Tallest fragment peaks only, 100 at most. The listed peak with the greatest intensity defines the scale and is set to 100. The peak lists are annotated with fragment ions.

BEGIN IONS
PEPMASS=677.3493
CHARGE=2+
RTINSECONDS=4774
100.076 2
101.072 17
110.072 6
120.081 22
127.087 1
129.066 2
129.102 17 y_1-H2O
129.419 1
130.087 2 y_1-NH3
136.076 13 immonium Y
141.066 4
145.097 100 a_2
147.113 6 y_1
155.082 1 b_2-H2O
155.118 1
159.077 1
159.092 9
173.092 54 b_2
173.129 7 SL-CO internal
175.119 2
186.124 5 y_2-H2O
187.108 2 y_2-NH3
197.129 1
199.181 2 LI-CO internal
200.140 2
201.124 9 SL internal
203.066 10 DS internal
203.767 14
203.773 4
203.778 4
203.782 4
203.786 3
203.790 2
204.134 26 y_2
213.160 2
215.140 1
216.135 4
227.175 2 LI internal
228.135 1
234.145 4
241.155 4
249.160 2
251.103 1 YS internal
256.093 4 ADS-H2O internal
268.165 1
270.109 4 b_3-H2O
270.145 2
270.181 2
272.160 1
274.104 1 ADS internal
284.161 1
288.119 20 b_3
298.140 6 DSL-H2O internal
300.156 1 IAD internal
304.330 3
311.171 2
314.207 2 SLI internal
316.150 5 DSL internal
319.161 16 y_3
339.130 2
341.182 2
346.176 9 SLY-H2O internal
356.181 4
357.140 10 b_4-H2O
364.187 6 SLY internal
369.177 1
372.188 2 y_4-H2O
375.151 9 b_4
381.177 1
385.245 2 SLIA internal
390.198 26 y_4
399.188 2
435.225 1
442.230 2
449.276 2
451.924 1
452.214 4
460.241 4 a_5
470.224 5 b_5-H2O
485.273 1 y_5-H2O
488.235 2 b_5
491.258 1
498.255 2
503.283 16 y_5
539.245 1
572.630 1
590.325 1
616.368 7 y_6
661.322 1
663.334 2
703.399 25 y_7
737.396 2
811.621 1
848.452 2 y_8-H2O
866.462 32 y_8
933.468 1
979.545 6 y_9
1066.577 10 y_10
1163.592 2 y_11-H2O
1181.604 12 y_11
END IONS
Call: TADSLYSLIADGK
Certainty: confident, 99%
Modified residues: none
Elemental formula: C59H96N14O22
Calculated monoisotopic mass: 1352.6824 Da
Precursor error: +1.2 ppm
Bond coverage: 11 of 12
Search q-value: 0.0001
Stretches of unproven order: T1-A2

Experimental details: The protein sample was treated with trypsin for digestion. MS used: Q Exactive.